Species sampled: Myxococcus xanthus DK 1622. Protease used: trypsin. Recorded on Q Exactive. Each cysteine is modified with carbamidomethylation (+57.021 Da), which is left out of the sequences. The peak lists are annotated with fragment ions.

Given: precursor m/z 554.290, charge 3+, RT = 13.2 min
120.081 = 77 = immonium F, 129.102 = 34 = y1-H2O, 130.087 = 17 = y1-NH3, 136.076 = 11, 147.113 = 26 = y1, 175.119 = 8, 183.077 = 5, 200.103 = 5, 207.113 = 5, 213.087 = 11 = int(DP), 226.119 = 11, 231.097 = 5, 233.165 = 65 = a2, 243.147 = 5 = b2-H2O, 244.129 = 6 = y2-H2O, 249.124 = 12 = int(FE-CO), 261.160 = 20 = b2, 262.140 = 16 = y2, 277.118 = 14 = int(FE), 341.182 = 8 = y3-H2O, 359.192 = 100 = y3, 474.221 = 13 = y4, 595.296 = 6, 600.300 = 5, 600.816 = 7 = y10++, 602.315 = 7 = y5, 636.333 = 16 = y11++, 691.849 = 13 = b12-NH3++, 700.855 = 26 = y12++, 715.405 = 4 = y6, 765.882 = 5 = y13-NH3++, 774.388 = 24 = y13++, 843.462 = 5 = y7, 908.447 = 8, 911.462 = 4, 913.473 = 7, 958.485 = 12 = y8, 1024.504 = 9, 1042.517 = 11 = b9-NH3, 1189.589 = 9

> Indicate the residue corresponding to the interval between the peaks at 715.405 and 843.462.
The separation is 128.057, consistent with glutamine (Q) at residue mass 128.059.

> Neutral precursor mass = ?
A neutral mass of 1659.848 Da follows from (m/z − 1.00728) × 3.

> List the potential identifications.
IFEANKDQLKDPDK [high]

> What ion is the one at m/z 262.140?
Peak at m/z 262.140, assigned y2: the last 2 residues (DK), charge 1+.

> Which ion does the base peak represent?
The peak at m/z 359.192 is the ion y3, which here means the last 3 residues (PDK), charge 1+.